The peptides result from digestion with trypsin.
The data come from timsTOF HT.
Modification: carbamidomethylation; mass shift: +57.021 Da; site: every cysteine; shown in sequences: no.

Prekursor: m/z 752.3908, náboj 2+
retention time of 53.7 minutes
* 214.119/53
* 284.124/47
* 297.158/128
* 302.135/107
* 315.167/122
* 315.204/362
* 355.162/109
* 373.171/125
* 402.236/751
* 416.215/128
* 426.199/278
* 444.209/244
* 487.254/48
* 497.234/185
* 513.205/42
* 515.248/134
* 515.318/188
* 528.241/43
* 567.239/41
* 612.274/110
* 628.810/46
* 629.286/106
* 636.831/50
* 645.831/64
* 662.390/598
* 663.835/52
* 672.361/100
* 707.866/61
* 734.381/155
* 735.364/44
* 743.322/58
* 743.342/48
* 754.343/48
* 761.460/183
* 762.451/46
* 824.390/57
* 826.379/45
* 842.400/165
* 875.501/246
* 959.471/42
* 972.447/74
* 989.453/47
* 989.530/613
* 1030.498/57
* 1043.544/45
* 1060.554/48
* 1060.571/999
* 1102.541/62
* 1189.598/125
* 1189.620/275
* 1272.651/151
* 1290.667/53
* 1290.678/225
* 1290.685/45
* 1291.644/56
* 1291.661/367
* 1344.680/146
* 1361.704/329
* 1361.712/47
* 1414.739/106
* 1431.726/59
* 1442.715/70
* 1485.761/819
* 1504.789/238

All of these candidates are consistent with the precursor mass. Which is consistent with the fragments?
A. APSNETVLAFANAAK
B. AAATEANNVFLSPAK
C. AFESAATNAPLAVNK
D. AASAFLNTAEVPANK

The answer is AAATEANNVFLSPAK, option B. For the b and y ions, the match counts are 0 for A, 22 for B, 0 for C and 1 for D.

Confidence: 90%
Fragment annotation: b(3) 214.119, int(ATE-H2O) 284.124, b(4)-H2O 297.158, int(ATE) 302.135, b(4) 315.167, y(3) 315.204, int(AATE) 373.171, y(4) 402.236, a(5) 416.215, b(5)-H2O 426.199, b(5) 444.209, a(6) 487.254, b(6)-H2O 497.234, b(6) 515.248, y(5) 515.318, b(7)-NH3 612.274, b(7) 629.286, y(12)-H2O++ 636.831, y(12)++ 645.831, y(6) 662.390, y(13)-H2O++ 672.361, y(14)-H2O++ 707.866, b(8) 743.322, y(7) 761.460, b(9)-H2O 824.390, b(9) 842.400, y(8) 875.501, b(10)-NH3 972.447, b(10) 989.453, y(9) 989.530, y(10)-NH3 1043.544, y(10) 1060.571, b(11) 1102.541, b(12) 1189.598, y(11) 1189.620, y(12)-H2O 1272.651, y(12) 1290.667, y(13)-NH3 1344.680, y(13) 1361.704, y(14)-H2O 1414.739